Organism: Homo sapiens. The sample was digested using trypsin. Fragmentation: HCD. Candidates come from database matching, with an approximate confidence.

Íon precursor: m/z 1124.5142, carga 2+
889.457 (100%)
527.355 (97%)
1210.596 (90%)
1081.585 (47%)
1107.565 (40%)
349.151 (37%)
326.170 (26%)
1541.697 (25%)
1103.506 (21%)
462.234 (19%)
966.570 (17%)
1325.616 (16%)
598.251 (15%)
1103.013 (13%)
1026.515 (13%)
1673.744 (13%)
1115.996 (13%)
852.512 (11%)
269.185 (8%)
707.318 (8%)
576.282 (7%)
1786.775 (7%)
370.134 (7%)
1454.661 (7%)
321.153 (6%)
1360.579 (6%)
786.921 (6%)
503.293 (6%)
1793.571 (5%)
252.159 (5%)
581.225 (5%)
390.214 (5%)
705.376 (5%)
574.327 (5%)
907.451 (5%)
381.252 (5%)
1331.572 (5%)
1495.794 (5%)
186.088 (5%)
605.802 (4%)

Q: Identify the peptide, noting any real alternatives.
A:
1) (carb)-AAYLNMSEDPSHPSMALNTR - confident

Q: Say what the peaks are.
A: 390.214 y3; 503.293 y4; 574.327 y5; 705.376 y6; 889.457 y8; 1026.515 y9; 1210.596 y11; 605.802 y11^2+; 1325.616 y12; 1454.661 y13; 1541.697 y14; 1786.775 y16; 186.088 b2; 349.151 b3; 462.234 b4; 576.282 b5; 707.318 b6; 321.153 a3; 1115.996 precursor-NH3^2+

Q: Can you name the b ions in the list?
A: b2, b3, b4, b5 and b6.